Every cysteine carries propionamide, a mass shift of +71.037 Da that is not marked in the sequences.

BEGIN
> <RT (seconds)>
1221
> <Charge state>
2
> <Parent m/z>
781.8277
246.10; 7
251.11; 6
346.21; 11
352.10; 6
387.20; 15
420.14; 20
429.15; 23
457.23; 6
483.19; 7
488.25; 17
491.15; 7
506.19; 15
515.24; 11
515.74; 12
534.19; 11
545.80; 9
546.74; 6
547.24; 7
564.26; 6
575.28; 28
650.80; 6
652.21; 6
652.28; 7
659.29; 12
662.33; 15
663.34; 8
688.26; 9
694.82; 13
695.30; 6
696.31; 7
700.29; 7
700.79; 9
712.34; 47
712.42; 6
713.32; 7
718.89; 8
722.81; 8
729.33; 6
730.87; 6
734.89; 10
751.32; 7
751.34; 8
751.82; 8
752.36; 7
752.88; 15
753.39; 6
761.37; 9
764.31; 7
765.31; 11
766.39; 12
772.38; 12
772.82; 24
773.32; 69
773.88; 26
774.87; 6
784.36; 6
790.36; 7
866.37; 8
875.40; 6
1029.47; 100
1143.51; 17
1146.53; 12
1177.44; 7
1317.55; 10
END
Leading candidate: CACNPGYHSTPDR - 99%
Modified residues: only the fixed ones
Molecular formula: C63H95N21O22S2
Calculated mass: 1561.6402 Da
Matched intensity: 53%
From protein: Fibrillin-1 (FBN1, P35555)
Position in protein: 1180-1192
Taxon: Homo sapiens
Precursor neutral mass: 1561.641 Da
Residues the ladder does not order: P5-G6, P11-R13
Labelled peaks: y3 387.20 | y4 488.25 | y5 575.28 | y6 712.34 | y7 875.40 | y9 1029.47 | y9 2+ 515.24 | y10 1143.51 | y11 1317.55 | y11 2+ 659.29 | y12 2+ 694.82 | b2 246.10 | b3 420.14 | b4 534.19 | b6 688.26 | a4 506.19 | precursor-H2O 2+ 772.82 | precursor-NH3 2+ 773.32 | y9 2+ iso1 515.74

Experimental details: Material from Homo sapiens was analysed. Proteolytic enzyme: trypsin. Spectra from timsTOF Pro.